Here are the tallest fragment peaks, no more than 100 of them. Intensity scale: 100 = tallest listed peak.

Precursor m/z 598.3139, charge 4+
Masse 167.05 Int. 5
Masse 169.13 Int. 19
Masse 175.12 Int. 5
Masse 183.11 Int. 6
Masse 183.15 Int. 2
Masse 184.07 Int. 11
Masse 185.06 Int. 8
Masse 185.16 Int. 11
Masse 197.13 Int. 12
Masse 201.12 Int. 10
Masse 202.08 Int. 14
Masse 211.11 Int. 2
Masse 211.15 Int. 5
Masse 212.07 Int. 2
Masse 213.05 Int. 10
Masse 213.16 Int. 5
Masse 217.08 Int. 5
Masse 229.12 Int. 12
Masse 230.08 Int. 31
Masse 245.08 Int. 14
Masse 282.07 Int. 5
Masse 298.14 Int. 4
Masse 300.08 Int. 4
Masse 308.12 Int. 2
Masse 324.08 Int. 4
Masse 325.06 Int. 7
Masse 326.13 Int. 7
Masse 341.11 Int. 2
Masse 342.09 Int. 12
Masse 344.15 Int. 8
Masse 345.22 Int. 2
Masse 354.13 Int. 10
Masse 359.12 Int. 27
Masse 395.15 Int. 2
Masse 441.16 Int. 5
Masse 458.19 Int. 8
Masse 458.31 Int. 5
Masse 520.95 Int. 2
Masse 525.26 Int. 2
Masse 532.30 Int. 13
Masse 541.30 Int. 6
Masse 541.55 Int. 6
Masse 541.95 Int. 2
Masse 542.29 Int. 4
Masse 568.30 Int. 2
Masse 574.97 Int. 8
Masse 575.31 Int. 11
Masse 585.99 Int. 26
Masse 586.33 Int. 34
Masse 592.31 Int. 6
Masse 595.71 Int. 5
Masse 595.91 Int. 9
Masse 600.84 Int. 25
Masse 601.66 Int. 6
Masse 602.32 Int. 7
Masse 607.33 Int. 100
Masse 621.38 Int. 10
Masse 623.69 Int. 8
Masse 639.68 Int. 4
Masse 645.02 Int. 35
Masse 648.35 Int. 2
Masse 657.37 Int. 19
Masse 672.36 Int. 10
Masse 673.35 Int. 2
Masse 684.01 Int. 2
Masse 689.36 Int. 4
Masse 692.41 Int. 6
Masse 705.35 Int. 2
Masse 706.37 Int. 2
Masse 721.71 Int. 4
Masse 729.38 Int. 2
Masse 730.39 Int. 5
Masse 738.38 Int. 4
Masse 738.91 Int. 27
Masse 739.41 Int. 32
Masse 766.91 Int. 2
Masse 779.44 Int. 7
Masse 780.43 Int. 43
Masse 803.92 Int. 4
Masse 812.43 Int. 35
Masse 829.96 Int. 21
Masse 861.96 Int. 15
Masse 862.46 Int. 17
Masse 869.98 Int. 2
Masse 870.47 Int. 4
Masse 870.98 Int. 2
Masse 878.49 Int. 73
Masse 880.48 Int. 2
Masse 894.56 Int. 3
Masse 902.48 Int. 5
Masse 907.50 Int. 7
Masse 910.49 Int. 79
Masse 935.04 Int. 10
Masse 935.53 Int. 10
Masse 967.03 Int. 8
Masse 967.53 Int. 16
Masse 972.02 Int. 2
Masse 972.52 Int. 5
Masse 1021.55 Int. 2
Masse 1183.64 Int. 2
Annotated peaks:
175.12	y1 +R
345.22	y3 +LG
458.31	y4 +L
692.41	y6 +AY
779.44	y7 +S
907.50	y8 +Q
532.30	y9^2 +R
600.84	y10^2 +H
657.37	y11^2 +I
738.91	y12^2 +Y
812.43	y13^2 +M[+15.9949]
541.95	y13^3
861.96	y14^2 +V
574.97	y14^3
910.49	y15^2 +P
607.33	y15^3
967.03	y16^2 +L
645.02	y16^3
230.08	b2 +ND
359.12	b3 +E
458.19	b4 +V
1183.64	y10-NH3
780.43	y13-CH4SO^2
803.92	y13-NH3^2
829.96	y14-CH4SO^2
878.49	y15-CH4SO^2
212.07	b2-H2O
213.05	b2-NH3
341.11	b3-H2O
342.09	b3-NH3
441.16	b4-NH3
202.08	a2
169.13	int. PV-CO
183.15	int. LP-CO
185.16	int. VL-CO
197.13	int. PV
201.12	int. EV-CO
211.11	int. EV-H2O
211.15	int. LP
213.16	int. VL
217.08	int. DE-CO
229.12	int. EV
245.08	int. DE
542.29	y13^3 iso1
575.31	y14^3 iso1
739.41	y12^2 iso1
862.46	y14^2 iso1
967.53	y16^2 iso1
First choice: NDEVLPVM[+15.9949]YIHRQSAYLLGR
Reliability: high, 99%
Elemental formula: C106H168N30O31S | Monoisotopic mass: 2389.2213 Da | Error: +2.2 ppm | Backbone bonds with an ion: 16 of 19 | Protein match: Smad nuclear-interacting protein 1 (SNIP1, Q8TAD8) | Protein positions: 266-285 | Protein's organism: Homo sapiens | Observed mass: 2389.226 Da

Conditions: Taxonomy: Homo sapiens. Peptides were produced with trypsin as the protease. Fragmentation | HCD.